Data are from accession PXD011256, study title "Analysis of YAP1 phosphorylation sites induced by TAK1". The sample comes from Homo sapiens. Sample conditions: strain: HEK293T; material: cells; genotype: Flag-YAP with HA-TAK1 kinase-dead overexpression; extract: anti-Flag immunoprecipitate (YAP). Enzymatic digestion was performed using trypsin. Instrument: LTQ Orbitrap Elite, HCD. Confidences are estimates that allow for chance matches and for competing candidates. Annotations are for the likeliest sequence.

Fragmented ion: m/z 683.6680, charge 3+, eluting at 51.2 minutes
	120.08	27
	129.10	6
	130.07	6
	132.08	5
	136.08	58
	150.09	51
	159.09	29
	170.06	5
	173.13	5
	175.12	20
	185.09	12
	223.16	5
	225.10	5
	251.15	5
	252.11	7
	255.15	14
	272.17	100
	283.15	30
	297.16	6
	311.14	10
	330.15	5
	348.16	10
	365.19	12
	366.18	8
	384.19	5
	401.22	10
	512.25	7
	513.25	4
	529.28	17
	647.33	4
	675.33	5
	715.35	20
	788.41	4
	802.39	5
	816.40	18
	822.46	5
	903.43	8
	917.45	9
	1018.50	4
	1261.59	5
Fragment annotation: none
Leading candidate: none found
Neutral mass: 2047.982 Da